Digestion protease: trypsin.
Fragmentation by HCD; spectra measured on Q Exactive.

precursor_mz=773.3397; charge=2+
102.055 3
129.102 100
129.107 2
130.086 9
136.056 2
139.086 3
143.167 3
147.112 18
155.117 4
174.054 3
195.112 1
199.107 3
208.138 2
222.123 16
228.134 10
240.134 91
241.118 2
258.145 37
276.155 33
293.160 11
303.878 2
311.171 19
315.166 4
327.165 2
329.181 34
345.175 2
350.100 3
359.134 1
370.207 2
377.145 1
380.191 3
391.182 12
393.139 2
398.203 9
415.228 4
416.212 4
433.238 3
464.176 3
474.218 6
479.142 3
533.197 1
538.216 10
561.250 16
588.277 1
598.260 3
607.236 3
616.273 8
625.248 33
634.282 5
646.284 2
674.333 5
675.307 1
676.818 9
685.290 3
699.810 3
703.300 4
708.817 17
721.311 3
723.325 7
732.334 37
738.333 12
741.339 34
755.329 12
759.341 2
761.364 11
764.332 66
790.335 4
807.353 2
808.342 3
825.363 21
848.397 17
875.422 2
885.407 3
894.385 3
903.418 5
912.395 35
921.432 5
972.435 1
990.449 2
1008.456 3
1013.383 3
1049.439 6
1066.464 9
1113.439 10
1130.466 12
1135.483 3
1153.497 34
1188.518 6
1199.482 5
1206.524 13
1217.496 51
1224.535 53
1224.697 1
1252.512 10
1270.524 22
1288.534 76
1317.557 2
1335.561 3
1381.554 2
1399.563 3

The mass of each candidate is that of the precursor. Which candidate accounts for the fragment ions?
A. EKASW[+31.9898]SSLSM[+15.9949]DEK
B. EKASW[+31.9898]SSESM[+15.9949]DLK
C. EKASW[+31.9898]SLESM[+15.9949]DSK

Answer: A
b and y ions matched in the spectrum: 22 for A, 15 for B and 13 for C.

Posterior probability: 90%
Fragment assignments: y1-H2O 129.102, b2-H2O 240.134, y11 1288.534, precursor-H2O^2 764.332, y11-CH4SO 1224.535, y10 1217.496, b2 258.145, y8 912.395, precursor-CH4SO^2 741.339, b3 329.181, y10-CH4SO 1153.497, y2 276.155, y5 625.248, b11 1270.524, y7 825.363, b3-H2O 311.171, y1 147.112, y8-CH4SO 848.397, y12^2 708.817, y5-CH4SO 561.250, b11-CH4SO 1206.524, y6 738.333, y3 391.182, y9 1130.466, y7-CH4SO 761.364, y4 538.216, y9-NH3 1113.439, b11-H2O 1252.512, b4-H2O 398.203, y1-NH3 130.086, y12-CH4SO^2 676.818, y9-CH4SO 1066.464, b5-H2O 616.273, y4-CH4SO 474.218, b5 634.282, b8 921.432, y10-H2O 1199.482, y6-CH4SO 674.333, b8-H2O 903.418, b6-H2O 703.300, b7-H2O 790.335, b4 416.212, y5-H2O 607.236, b9 1008.456, a1 102.055, b12 1399.563, int. SM[+15.9949]D 350.100, y12-H2O^2 699.810, b12-CH4SO 1335.561, b6 721.311, int. ASW[+31.9898]S 464.176, b7 808.342, int. SM[+15.9949]DE 479.142, y8-H2O 894.385, b2-NH3 241.118, b12-H2O 1381.554, int. SW[+31.9898]S 393.139, b9-H2O 990.449, y7-H2O 807.353, int. ASW[+31.9898]-H2O 359.134, int. ASW[+31.9898] 377.145